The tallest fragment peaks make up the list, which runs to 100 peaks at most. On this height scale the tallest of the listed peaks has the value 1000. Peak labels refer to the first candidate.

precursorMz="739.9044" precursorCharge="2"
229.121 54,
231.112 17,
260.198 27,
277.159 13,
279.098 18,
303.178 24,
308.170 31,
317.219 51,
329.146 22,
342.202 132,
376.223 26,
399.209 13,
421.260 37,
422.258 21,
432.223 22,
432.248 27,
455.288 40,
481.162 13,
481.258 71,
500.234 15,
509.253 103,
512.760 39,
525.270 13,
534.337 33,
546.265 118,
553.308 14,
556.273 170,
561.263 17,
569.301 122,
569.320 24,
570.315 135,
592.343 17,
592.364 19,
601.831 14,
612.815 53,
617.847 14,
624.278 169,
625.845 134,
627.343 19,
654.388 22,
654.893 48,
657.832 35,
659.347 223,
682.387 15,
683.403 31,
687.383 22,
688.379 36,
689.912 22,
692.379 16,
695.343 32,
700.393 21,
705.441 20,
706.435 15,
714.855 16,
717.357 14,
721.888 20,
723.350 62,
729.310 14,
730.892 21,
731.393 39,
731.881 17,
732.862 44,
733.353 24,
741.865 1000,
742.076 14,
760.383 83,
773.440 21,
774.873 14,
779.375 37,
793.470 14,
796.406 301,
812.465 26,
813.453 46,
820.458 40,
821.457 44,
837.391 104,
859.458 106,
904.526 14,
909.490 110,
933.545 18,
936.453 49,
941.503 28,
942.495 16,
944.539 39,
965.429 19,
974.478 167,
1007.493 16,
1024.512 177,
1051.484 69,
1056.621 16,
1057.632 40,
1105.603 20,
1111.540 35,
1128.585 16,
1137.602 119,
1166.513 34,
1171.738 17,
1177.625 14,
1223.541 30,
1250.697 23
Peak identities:
ion	m/z
y6+	796.406
y5+	659.347
y8+	1024.512
b5+	570.315
y10++	625.845
b3+	342.202
y9++	569.301
y9+	1137.602
y4+	546.265
y7+	909.490
b2+	229.121
b4+	455.288
b7+	820.458
y8++	512.760
p-NH3++	731.393
y6-NH3+	779.375
b6+	683.403
y2+	303.178
y10+	1250.697
y3+	432.223
p-H2O++	730.892
b8+	933.545
y8-NH3+	1007.493
y11++	682.387
Ranking:
  DILLDIHLNEQR, probability 0.99
Formula: C64H107N19O21
Error: +3.6 ppm
Explained intensity: 35%
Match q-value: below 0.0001
Order not fixed by the main ion series: Q11-R12
Probably mixed in: VAHLLGIEAAELIK/2 at m/z 738.95, with y2+ 260.198, b3+ 308.170, b5+ 534.337, y7+ 773.440, b9+ 904.526

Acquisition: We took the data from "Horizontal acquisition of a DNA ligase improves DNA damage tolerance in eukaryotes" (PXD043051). This one is from Adineta vaga. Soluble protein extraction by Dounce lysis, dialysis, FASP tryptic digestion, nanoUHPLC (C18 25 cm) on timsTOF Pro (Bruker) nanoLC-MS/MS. The protease here was trypsin. The mass spectrometer used for acquisition was timsTOF Pro.